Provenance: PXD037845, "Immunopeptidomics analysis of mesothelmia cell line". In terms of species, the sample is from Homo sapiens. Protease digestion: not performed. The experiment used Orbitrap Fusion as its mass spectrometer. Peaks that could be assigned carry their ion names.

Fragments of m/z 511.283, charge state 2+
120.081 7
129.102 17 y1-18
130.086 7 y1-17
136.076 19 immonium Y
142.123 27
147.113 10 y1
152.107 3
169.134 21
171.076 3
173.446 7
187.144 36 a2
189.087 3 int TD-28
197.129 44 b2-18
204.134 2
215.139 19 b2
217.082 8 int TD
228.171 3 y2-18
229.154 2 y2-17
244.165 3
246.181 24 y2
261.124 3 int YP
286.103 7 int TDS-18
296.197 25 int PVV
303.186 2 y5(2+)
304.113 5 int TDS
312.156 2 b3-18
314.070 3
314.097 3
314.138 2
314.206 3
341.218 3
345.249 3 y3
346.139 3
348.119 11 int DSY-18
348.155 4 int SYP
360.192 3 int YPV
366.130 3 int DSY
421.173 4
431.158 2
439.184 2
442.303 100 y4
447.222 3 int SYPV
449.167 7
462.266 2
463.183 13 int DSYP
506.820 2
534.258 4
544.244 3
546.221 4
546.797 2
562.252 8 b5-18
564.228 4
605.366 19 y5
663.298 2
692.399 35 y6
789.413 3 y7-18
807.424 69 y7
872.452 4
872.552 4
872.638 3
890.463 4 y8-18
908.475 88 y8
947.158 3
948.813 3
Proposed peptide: ITDSYPVVK
Confidence: near certain, 99%
Alternative assignments: none found
Molecular formula: C47H76N10O15; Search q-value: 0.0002; From protein: DNA polymerase delta subunit 4 (POLD4, Q9HCU8); Residues: 7-15; Taxon: Homo sapiens; Order taken from the database: none